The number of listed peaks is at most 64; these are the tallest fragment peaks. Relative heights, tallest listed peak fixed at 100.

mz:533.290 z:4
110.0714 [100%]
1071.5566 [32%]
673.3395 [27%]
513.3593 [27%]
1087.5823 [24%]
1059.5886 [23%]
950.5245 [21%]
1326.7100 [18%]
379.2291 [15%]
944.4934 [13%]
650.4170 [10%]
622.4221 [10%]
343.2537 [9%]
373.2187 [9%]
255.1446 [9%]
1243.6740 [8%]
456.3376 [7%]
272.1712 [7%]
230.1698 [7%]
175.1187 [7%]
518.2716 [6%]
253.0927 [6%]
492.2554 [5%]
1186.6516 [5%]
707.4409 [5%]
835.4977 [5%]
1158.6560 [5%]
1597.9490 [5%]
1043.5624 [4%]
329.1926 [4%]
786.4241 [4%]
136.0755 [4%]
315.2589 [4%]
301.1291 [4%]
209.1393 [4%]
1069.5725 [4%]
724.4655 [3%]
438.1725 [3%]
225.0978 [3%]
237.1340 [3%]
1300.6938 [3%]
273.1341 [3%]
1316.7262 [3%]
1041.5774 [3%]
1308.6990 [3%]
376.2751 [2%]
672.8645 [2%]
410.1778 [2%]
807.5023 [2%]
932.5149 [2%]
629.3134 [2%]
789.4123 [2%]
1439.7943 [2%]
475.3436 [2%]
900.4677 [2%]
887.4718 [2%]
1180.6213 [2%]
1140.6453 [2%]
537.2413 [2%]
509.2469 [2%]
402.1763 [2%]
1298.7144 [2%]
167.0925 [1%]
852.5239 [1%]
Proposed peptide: [TMT6plex]-LIGHGQDHVGTLHYTPR (0.99)
PTMs: a TMT 6/10/11-plex tag on the N-terminus
Elemental formula: C92[13C]4H149N28[15N]O26
Calculated mass: 2129.1333 Da
Cleavages seen: 15 of 16
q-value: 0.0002
Protein: ATP-dependent Clp protease ATP-binding subunit ClpC (clpC, Q99W78)
Location: 67-83
Protein's organism: Staphylococcus aureus
Neutral mass: 2129.131 Da
Order not fixed by the main ion series: H13-Y14
Peak identities: 110.0714 H immonium, 136.0755 Y immonium, 175.1187 y1, 209.1393 int HV-CO, 225.0978 int DH-CO, 230.1698 tag ion, 237.1340 int HV, 253.0927 int DH, 255.1446 y2-NH3, 272.1712 y2, 273.1341 int HY-CO, 301.1291 int HY, 315.2589 a1, 343.2537 b1, 373.2187 y3, 402.1763 int HYT, 438.1725 int HGQD, 456.3376 b2, 513.3593 b3, 518.2716 y4-H2O, 622.4221 a4, 650.4170 b4, 672.8645 b11++, 673.3395 y5, 707.4409 b5, 786.4241 y6, 807.5023 a6, 835.4977 b6, 887.4718 y7, 932.5149 b7-H2O, 944.4934 y8, 950.5245 b7, 1043.5624 y9, 1059.5886 a8, 1069.5725 b8-H2O, 1087.5823 b8, 1158.6560 a9, 1180.6213 y10, 1186.6516 b9, 1243.6740 b10, 1326.7100 b11-H2O, 1439.7943 b12-H2O

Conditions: The sample derives from Staphylococcus aureus. Recorded for this sample: tmt mix: ticagrelor doses and temperatures (2D thermal proteome profiling). Proteins were proteolysed with trypsin. Tandem mass spectra were obtained on Q Exactive.